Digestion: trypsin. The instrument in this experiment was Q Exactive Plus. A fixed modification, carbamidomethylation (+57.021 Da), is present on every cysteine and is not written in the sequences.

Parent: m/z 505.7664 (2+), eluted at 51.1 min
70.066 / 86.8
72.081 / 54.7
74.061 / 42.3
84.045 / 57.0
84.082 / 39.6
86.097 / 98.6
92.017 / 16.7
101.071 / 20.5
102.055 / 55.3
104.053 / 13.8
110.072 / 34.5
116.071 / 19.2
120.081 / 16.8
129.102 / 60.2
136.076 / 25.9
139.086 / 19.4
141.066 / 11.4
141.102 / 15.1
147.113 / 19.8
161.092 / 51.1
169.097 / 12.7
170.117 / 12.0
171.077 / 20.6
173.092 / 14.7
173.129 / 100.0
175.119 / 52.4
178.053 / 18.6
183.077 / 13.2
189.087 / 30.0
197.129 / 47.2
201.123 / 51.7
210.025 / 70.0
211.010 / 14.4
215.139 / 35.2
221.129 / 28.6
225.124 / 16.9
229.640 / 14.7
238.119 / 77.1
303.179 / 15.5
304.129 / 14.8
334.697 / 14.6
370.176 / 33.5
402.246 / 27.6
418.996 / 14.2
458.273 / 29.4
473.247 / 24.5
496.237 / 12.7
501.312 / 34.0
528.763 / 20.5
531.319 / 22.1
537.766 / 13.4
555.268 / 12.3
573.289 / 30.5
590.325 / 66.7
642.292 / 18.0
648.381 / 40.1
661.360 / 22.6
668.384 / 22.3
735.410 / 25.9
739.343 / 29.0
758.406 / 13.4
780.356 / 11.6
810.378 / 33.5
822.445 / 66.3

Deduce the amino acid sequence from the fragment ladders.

For precursor m/z 505.7664 and charge 2+: neutral mass 1009.518 Da.

The y-ion series, read from the C-terminus, with a start of 19.018 (water plus a proton):
y1 175.119: +156.101 = R
y2 303.179: +128.060 = Q
y3 402.246: +99.067 = V
y4 501.312: +99.066 = V
y5 648.381: +147.069 = F
y6 735.410: +87.029 = S
y7 822.445: +87.035 = S
Step from the final y ion to the whole peptide (MH+): 188.08 = maybe G + M, or S + T; order not shown

These singly charged ions give only part of the sequence: [188.08]SSFVVQR.

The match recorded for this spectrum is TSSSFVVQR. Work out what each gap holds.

188.08 = TS (calculated 188.080)
The whole peptide comes to 1009.519 Da, against 1009.518 measured.

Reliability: firm
Peak annotations:
  72.081 immonium V
  74.061 a1
  84.045 immonium Q-NH3
  101.071 immonium Q
  120.081 immonium F
  161.092 a2
  171.077 b2-H2O
  175.119 y1
  189.087 b2
  303.179 y2
  402.246 y3
  501.312 y4
  648.381 y5
  735.410 y6
  822.445 y7